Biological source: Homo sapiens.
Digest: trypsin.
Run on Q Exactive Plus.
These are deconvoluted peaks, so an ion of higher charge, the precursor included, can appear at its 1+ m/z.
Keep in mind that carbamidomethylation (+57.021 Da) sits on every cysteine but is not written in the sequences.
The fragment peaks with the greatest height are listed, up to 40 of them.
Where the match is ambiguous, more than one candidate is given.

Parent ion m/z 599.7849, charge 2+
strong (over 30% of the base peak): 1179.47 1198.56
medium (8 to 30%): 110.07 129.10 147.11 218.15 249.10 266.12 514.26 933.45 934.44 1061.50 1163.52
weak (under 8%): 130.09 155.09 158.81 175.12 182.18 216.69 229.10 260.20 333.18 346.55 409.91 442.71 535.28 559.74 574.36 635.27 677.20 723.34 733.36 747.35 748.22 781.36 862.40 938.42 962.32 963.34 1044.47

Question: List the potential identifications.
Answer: {"HQAEMALNER": "99%"}

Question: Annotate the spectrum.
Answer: 110.07 immonium H | 175.12 y1 | 249.10 b2-17 | 266.12 b2 | 514.26 y4-17 | 733.36 y6 | 781.36 b7 | 862.40 y7 | 933.45 y8 | 1044.47 y9-17 | 1061.50 y9 | 1198.56 parent

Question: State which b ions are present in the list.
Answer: b2 and b7.

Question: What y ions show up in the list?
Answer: y1, y6, y7, y8 and y9.

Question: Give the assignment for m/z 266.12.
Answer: m/z 266.12 represents b2, namely the first 2 residues (HQ), charge 1+.

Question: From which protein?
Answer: SH2/SH3 adapter protein NCK1 (NCK1, P16333), residues 290 to 299.